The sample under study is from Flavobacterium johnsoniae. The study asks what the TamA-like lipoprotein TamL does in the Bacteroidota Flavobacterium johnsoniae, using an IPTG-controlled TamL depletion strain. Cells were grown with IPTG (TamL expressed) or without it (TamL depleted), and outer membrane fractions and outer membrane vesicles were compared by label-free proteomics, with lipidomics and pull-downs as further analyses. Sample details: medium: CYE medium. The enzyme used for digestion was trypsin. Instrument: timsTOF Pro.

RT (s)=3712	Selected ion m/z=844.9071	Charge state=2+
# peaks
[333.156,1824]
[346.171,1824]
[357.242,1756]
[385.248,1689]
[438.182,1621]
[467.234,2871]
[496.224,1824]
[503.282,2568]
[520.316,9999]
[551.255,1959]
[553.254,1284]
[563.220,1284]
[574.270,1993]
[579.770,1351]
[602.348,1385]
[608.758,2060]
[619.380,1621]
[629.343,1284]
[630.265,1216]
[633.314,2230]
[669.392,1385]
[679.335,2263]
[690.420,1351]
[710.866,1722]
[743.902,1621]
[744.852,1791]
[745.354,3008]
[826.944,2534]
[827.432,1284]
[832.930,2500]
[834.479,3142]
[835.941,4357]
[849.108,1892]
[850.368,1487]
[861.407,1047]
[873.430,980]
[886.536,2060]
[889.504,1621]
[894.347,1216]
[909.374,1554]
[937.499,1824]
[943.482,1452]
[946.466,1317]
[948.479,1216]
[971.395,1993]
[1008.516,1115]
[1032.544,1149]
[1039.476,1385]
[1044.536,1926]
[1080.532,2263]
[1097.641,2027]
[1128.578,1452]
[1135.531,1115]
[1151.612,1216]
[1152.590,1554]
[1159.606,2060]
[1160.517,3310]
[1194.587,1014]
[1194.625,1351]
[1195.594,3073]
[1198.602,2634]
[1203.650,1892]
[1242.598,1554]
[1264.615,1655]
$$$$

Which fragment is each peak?
520.316 y4+
619.380 y5+ +V
690.420 y6+ +A
937.499 y8+ +C[Carbamidomethyl]S
1008.516 y9+ +A
1194.587 y11+ +GE
679.335 y12++ +Y
744.852 y13++ +M
503.282 y4-NH3+
602.348 y5-NH3+
894.347 b8-H2O+
745.354 y13++ 13C

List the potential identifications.
* SIMYGEAC[Carbamidomethyl]SAVPLYK, 0.99

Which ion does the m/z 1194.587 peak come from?
The identity of the m/z 1194.587 peak is y11+: the last 11 residues (GEACSAVPLYK), charge 1+.

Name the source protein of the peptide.
DUF2480 family protein (BKM63_06830, A0A1J7BVG5), residues 151 to 165 (not unique: other genes encoding it, 1).

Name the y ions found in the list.
y4, y5, y6, y8, y9, y11, y12 and y13.